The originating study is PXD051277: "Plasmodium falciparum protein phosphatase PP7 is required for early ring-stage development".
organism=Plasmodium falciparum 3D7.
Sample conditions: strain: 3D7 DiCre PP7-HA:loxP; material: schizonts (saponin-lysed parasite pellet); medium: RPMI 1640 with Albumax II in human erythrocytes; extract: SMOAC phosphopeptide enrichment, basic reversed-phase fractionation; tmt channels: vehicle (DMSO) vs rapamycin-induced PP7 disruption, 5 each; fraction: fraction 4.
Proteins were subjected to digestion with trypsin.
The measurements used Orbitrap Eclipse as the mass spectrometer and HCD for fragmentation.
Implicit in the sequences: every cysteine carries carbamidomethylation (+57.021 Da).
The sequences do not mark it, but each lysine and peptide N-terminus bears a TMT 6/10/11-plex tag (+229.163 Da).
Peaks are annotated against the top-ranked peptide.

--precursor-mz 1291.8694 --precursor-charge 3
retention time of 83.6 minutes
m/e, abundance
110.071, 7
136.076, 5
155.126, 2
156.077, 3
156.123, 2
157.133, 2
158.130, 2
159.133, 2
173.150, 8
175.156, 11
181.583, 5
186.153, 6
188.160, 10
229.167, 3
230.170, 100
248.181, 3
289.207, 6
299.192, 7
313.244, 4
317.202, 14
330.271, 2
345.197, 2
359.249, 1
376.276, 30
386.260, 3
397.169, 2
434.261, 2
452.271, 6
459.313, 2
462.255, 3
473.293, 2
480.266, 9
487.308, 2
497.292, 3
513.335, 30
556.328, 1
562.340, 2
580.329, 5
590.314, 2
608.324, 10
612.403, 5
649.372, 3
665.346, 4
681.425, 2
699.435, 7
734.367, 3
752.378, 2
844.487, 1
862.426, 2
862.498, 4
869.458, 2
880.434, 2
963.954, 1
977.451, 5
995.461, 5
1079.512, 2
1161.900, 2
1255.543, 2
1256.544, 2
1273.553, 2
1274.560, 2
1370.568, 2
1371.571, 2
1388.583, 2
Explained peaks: H immonium at 110.071, Y immonium at 136.076, cleaved tag at 230.170, a1 at 289.207, b1 at 317.202, y1-17 at 359.249, y1 at 376.276, a2 at 452.271, int KE-28 at 459.313, b2-18 at 462.255, int DK at 473.293, b2 at 480.266, int KE at 487.308, y2 at 513.335, a3 at 580.329, b3-18 at 590.314, b3 at 608.324, y3 at 612.403, b4 at 665.346, y4-18 at 681.425, y4 at 699.435, b5-18 at 734.367, b5 at 752.378, y5-18 at 844.487, b6-18 at 862.426, y5 at 862.498, b6 at 880.434, b7-18 at 977.451, b7 at 995.461, b9-18 at 1255.543, b9-18 isotope at 1256.544, b9 at 1273.553, b9 isotope at 1274.560, b10-18 at 1370.568, b10-18 isotope at 1371.571, b10 at 1388.583
Possible peptides: {"SYQGSQDYDDKES(+79.97)VNS(+79.97)S(+79.97)S(+79.97)QQYSVHK": "leaning, 80%", "anything else": "doubtful, 20%"}